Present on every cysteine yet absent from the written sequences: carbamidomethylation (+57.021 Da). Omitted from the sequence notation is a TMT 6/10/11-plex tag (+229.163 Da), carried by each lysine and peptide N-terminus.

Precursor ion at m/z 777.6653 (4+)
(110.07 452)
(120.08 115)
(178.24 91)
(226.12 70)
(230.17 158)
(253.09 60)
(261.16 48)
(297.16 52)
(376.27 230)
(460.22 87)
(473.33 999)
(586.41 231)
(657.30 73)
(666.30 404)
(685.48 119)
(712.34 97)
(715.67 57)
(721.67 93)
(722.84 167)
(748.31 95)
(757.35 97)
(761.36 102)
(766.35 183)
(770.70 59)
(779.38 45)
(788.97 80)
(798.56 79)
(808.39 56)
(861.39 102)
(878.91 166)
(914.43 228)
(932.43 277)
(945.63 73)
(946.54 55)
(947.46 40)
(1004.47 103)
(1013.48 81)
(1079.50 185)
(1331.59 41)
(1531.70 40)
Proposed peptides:
  DDQCLAFHDISPQAPTHFLVIPK 99%
Chemical formula: C136[13C]8H221N33[15N]2O39S
Error: +0.2 ppm
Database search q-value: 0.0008
Neutral mass: 3106.632 Da
Peptide ends: one end was not made by the enzyme
Interpreted peaks: y1 (376.27) | y2 (473.33) | y3 (586.41) | y4 (685.48) | y5 (798.56) | y6 (945.63) | y12++ (788.97) | y15++ (946.54) | b2 (460.22) | b4 (748.31) | b5 (861.39) | b6 (932.43) | b7 (1079.50) | b9 (1331.59) | b9++ (666.30) | b10++ (722.84) | b11 (1531.70) | b11++ (766.35) | b13++ (878.91) | b14++ (914.43) | b16++ (1013.48) | b17+++ (721.67) | b18+++ (770.70) | b19+++ (808.39) | b11-H2O++ (757.35) | b16-H2O++ (1004.47) | PQ internal (226.12) | HD internal (253.09) | FL internal (261.16) | PQA internal (297.16) | imm. H (110.07) | imm. F (120.08) | tag ion (230.17)

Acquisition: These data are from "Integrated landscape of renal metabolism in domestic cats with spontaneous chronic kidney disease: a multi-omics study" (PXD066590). Species: Felis catus. Peptides were generated by digestion with trypsin. The peptides were measured on Orbitrap Fusion Lumos.